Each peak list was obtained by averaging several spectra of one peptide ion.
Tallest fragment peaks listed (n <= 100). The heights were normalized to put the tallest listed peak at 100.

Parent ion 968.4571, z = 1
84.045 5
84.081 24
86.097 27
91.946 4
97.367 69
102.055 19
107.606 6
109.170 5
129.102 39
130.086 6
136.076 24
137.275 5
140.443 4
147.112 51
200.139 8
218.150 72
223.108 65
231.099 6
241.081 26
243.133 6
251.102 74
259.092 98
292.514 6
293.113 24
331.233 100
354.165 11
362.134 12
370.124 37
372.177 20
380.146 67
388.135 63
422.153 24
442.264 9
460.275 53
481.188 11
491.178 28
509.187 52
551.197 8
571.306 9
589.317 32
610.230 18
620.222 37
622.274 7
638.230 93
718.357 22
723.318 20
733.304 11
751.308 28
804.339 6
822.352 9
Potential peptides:
1. SYEEELAK (very high, 99%)
Mods: none; Monoisotopic mass: 967.4498 Da; Backbone bonds with an ion: 6 of 7; Source protein: Maltose/maltodextrin-binding periplasmic protein (malE, P0AEX9); Protein positions: 332-339; Stretches of unproven order: S1-Y2
Labelled peaks:
m/z 147.112: y1
m/z 218.150: y2
m/z 331.233: y3
m/z 460.275: y4
m/z 589.317: y5
m/z 718.357: y6
m/z 251.102: b2
m/z 380.146: b3
m/z 509.187: b4
m/z 638.230: b5
m/z 751.308: b6
m/z 822.352: b7
m/z 129.102: y1-H2O
m/z 200.139: y2-H2O
m/z 442.264: y4-H2O
m/z 571.306: y5-H2O
m/z 491.178: b4-H2O
m/z 620.222: b5-H2O
m/z 733.304: b6-H2O
m/z 804.339: b7-H2O
m/z 223.108: a2
m/z 481.188: a4
m/z 610.230: a5
m/z 723.318: a6
m/z 231.099: internal-EE-CO
m/z 241.081: internal-EE-H2O
m/z 243.133: internal-EL
m/z 259.092: internal-EE
m/z 293.113: internal-YE
m/z 354.165: internal-EEL-H2O
m/z 370.124: internal-EEE-H2O
m/z 372.177: internal-EEL
m/z 388.135: internal-EEE
m/z 422.153: internal-YEE
m/z 551.197: internal-YEEE
m/z 84.045: imm E-H2O
m/z 84.081: imm K-NH3
m/z 86.097: imm L/I
m/z 102.055: imm E
m/z 136.076: imm Y

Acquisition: Derived from Escherichia coli. MS/MS fragmentation: HCD.